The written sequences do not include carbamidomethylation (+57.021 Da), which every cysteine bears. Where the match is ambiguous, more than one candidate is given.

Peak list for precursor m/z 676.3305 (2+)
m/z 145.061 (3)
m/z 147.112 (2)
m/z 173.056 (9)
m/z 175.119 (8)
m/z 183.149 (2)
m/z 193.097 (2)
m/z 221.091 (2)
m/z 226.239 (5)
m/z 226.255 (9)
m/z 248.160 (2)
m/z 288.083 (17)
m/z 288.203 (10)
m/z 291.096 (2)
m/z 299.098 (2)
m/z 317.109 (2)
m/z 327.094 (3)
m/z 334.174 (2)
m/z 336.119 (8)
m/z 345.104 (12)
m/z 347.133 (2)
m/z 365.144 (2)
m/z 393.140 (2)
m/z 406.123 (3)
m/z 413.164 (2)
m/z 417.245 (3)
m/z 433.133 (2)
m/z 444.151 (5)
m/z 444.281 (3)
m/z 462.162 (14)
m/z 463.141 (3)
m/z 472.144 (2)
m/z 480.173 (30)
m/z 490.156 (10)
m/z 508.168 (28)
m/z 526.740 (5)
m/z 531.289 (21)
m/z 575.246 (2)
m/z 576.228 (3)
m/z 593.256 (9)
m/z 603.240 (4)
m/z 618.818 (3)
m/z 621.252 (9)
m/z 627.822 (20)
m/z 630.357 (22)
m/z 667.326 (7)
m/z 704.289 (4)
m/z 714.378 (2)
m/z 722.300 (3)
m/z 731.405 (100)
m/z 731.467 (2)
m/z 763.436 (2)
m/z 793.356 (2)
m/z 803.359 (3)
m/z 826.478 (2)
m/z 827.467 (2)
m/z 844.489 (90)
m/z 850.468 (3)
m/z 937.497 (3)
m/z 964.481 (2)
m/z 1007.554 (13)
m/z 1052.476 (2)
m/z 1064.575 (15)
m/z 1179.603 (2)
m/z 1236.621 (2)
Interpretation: N(deam)GDGYITVNELR - confident, 99%
PTMs: deamidation on N1
Formula: C57H90N16O22
Mass error: +3.6 ppm
Matched intensity: 82%
Bond coverage: 11 of 11
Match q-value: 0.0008
Neutral mass: 1350.646 Da
Order taken from the database: none
Marked peaks: {"a2": 145.061, "b2": 173.056, "y1": 175.119, "internal GY-CO": 193.097, "internal GY": 221.091, "b3": 288.083, "y2": 288.203, "a4": 317.109, "b4-H2O": 327.094, "internal GYI": 334.174, "internal DGY": 336.119, "b4": 345.104, "internal GDGY": 393.140, "y3": 417.245, "a5": 480.173, "b5-H2O": 490.156, "b5": 508.168, "y4": 531.289, "a6": 593.256, "b6-H2O": 603.240, "y11^2": 618.818, "b6": 621.252, "y5": 630.357, "p-H2O^2": 667.326, "b7-H2O": 704.289, "y6-NH3": 714.378, "b7": 722.300, "y6": 731.405, "b8-H2O": 803.359, "y7-H2O": 826.478, "y7-NH3": 827.467, "y7": 844.489, "y8": 1007.554, "y9": 1064.575, "y10": 1179.603, "y11": 1236.621}

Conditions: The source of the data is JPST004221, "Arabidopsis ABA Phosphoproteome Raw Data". The sample material stems from Arabidopsis thaliana. Peptides were generated by digestion with trypsin. The spectra come from Q Exactive, and fragmentation was by HCD.